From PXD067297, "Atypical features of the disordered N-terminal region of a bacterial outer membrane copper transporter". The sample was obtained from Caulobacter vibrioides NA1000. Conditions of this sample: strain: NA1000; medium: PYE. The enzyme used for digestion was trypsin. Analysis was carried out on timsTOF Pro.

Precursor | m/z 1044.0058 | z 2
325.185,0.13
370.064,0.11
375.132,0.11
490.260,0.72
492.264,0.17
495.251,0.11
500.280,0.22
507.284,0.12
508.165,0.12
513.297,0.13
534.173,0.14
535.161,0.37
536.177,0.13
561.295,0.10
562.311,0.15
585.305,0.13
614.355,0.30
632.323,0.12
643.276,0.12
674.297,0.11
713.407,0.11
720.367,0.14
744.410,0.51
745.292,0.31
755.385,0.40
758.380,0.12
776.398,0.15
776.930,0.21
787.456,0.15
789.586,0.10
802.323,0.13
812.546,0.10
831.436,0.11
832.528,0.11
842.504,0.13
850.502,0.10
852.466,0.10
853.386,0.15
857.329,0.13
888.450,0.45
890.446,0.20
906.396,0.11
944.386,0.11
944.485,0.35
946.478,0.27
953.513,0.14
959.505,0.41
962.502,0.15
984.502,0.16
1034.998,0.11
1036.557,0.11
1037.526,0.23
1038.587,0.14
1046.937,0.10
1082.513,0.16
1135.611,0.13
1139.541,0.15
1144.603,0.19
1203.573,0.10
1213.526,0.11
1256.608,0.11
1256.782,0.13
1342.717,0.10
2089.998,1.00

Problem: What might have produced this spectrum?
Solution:
  MNEC[Carbamidomethyl]PLGAAALAGSPFPIDR, probability 99%

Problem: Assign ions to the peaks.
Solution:
500.280	y4
744.410	y6
831.436	y7
888.450	y8
959.505	y9
1342.717	y14
776.930	y16^2+
375.132	b3
535.161	b4
745.292	b6
802.323	b7
944.386	b9
1034.998	precursor-18^2+

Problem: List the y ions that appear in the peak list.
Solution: y4, y6, y7, y8, y9, y14 and y16.